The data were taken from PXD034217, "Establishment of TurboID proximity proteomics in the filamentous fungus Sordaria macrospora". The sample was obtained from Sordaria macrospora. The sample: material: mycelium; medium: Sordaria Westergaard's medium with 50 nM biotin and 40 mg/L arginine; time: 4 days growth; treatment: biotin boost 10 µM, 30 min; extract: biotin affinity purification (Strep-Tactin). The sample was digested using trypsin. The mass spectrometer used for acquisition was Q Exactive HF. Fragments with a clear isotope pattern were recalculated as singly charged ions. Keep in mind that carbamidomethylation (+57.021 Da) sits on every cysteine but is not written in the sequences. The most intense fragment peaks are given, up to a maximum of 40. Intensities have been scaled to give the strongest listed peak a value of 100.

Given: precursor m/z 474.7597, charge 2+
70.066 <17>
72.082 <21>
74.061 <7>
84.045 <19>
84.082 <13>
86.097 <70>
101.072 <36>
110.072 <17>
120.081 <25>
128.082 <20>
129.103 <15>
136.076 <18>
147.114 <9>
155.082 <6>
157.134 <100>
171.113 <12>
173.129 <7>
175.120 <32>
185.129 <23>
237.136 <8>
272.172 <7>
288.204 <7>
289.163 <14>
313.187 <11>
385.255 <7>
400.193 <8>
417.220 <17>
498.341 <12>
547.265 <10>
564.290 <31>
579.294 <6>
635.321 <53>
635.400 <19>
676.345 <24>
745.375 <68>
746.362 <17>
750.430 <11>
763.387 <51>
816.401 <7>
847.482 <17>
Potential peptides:
#1 TPDHLIPR: fairly confident
PTMs: none; Calculated mass: 947.5189 Da; Bond coverage: 7 of 7; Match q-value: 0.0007; From protein: Nitrate reductase [NADPH] (SMACR_01692, A0A8S9A6W3); Measured neutral mass: 947.505 Da
Peak annotations:
* 70.066 = imm. P
* 74.061 = a1
* 86.097 = imm. L/I
* 110.072 = imm. H
* 171.113 = a2
* 175.120 = y1
* 272.172 = y2
* 385.255 = y3
* 498.341 = y4
* 635.400 = y5
* 750.430 = y6
* 847.482 = y7
Likely interfering peptide: AIQAFQNR [z=2] - b2 185.129, y2 289.163, b3 313.187, y3 417.220, y4 564.290, y6 763.387